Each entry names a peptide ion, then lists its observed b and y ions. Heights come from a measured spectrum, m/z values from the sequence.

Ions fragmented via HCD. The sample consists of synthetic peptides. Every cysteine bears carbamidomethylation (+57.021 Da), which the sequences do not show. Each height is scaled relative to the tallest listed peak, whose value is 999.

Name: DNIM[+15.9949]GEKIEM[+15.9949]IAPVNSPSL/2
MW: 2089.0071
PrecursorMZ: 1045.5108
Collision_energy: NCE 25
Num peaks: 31
219.13 50 y2
230.08 30 b2
316.19 759 y3
343.16 30 b3
403.22 220 y4
490.20 40 b4
517.26 140 y5
547.22 10 b5
597.26 20 b10++
616.33 20 y6
653.80 10 b11++
676.26 30 b6
689.32 50 b12++
713.38 999 y7
737.85 20 b13++
784.42 360 y8
787.38 20 b14++
804.36 20 b7
844.41 10 b15++
887.92 170 b16++
897.50 30 y9
917.44 70 b8
930.98 20 y17++
936.45 20 b17++
1044.54 20 y10
1046.48 60 b9
1173.58 20 y11
1193.52 30 b10
1306.60 170 b11
1377.64 330 b12
1573.76 30 b14

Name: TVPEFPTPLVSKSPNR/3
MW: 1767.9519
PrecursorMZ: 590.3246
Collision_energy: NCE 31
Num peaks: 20
175.12 60 y1
201.12 250 b2
301.17 30 y5++
344.69 70 y6++
386.21 80 y3
394.22 60 y7++
473.25 340 y4
499.29 679 y9++
549.82 160 y10++
598.34 849 y11++
601.34 120 y5
671.88 999 y12++
688.37 549 y6
736.40 210 y13++
784.93 430 y14++
787.44 190 y7
900.53 30 y8
997.58 420 y9
1098.63 90 y10
1195.68 320 y11

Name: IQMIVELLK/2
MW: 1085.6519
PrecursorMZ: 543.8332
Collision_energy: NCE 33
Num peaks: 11
147.11 90 y1
242.15 529 b2
260.20 90 y2
357.74 20 y6++
373.19 110 b3
373.28 150 y3
502.32 190 y4
601.39 290 y5
714.48 310 y6
845.52 999 y7
973.58 160 y8

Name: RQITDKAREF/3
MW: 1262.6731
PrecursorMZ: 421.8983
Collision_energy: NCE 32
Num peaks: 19
166.09 50 y1
226.12 150 y3++
250.15 90 b4++
285.17 529 b2
325.68 110 y5++
383.20 50 y6++
398.25 430 b3
407.23 60 b7++
433.72 30 y7++
451.23 150 y3
485.28 40 b8++
499.30 150 b4
522.27 999 y4
549.80 40 b9++
614.33 500 b5
650.36 380 y5
765.39 340 y6
866.44 130 y7
979.52 10 y8

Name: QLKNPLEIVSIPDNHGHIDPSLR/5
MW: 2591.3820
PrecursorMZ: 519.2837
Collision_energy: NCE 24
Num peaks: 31
236.65 40 y4++
242.15 10 b2
291.17 90 b5++
347.72 40 b6++
382.53 60 y10+++
412.24 70 b7++
447.74 10 y8++
453.23 390 y12+++
468.78 40 b8++
472.29 290 y4
484.29 50 b4
490.92 60 y13+++
516.27 80 y9++
518.31 20 b9++
519.93 70 y14+++
552.95 100 y15+++
561.83 10 b10++
573.29 50 y10++
581.34 20 b5
587.31 30 y5
590.65 40 y16+++
630.81 40 y11++
633.66 30 y17+++
679.33 999 y12++
694.42 20 b6
700.40 10 y6
735.88 70 y13++
779.39 300 y14++
823.47 50 b7
828.93 130 y15++
894.48 10 y8

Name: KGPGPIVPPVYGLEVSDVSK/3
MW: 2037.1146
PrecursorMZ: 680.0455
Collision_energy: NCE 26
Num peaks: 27
147.11 149 y1
234.14 119 y2
333.21 60 y3
373.73 507 b8++
422.26 641 b9++
438.74 60 y8++
448.24 119 y4
471.79 45 b10++
535.27 358 y5
548.78 268 y10++
550.33 60 b6
553.32 119 b11++
581.83 611 b12++
634.34 626 y6
638.38 134 b13++
649.40 850 b7
695.37 686 y13++
702.90 149 b14++
763.38 805 y7
843.51 194 b9
876.47 239 y8
933.49 656 y9
942.58 999 b10
1096.55 477 y10
1105.64 119 b11
1162.66 328 b12
1292.67 45 y12

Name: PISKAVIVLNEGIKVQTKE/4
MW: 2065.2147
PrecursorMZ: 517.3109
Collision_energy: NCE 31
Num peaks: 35
148.06 457 y1
211.14 171 b2
249.16 57 b5++
276.16 171 y2
298.18 29 b3
298.69 228 b6++
355.23 314 b7++
366.72 86 y6++
377.20 171 y3
404.77 171 b8++
426.27 114 b4
451.77 171 y8++
453.26 29 y12+++
461.31 86 b9++
490.96 29 y13+++
497.31 171 b5
505.26 114 y4
516.29 171 y9++
573.31 714 y10++
596.38 314 b6
604.33 314 y5
619.37 171 y17+++
629.85 999 y11++
657.06 171 y18+++
679.39 913 y12++
709.46 257 b7
732.43 171 y6
735.93 285 y13++
785.46 57 y14++
808.53 143 b8
820.98 86 y15++
902.53 114 y8
921.61 29 b9
1031.57 57 y9
1145.62 57 y10

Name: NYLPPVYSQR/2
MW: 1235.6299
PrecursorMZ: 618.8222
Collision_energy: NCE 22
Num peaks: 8
278.11 250 b2
391.20 470 b3
423.73 579 y7++
480.27 80 y8++
749.39 60 y6
846.45 999 y7
847.43 170 b7
959.53 110 y8

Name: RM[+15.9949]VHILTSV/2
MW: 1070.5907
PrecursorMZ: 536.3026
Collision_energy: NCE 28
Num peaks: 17
118.09 40 y1
205.12 400 y2
270.64 380 b4++
306.17 290 y3
327.18 999 b5++
383.72 779 b6++
403.21 40 b3
419.25 80 y4
434.25 579 b7++
477.76 240 b8++
532.33 20 y5
540.27 849 b4
653.36 539 b5
669.39 30 y6
766.44 470 b6
867.49 90 b7
954.52 10 b8

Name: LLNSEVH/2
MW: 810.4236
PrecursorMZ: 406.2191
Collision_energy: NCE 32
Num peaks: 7
156.08 999 y1
227.18 120 b2
255.15 350 y2
384.19 70 y3
471.22 150 y4
585.26 380 y5
698.35 150 y6

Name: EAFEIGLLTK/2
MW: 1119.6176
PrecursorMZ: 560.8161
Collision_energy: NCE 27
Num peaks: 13
147.11 120 y1
201.09 480 b2
248.16 110 y2
348.16 100 b3
361.24 80 y3
460.78 280 y8++
474.33 60 y4
477.20 130 b4
531.35 999 y5
644.43 729 y6
773.48 450 y7
920.55 470 y8
991.58 40 y9

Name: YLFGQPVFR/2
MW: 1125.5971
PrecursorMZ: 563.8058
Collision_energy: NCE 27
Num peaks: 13
175.12 30 y1
277.15 470 b2
322.19 30 y2
424.22 30 b3
425.73 70 y7++
481.24 10 b4
482.27 30 y8++
518.31 440 y4
609.30 20 b5
646.37 70 y5
703.39 400 y6
850.46 999 y7
963.54 50 y8